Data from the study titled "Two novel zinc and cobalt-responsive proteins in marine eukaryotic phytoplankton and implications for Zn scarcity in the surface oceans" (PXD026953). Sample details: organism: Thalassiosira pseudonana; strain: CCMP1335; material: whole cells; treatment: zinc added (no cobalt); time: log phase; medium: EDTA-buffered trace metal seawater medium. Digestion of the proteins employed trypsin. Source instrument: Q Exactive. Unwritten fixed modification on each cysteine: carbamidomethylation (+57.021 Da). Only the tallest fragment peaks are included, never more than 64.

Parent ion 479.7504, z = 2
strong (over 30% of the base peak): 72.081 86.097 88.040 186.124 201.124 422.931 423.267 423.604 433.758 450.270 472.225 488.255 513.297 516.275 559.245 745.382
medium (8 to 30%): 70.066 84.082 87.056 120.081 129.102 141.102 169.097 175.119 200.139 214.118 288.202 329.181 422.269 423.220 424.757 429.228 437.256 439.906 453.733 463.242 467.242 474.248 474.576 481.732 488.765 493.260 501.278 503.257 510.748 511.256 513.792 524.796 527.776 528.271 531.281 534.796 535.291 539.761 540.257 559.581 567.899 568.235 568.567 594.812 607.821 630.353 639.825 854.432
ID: NVDVNELR (fairly high, 95%)
Modifications: none; Mass error: -1.8 ppm; Explained intensity: 24%
Peaks accounted for:
72.08,immonium V
86.10,immonium L/I
87.06,a1
88.04,immonium D
175.12,y1
186.12,a2
214.12,b2
288.20,y2
531.28,y4
630.35,y5
745.38,y6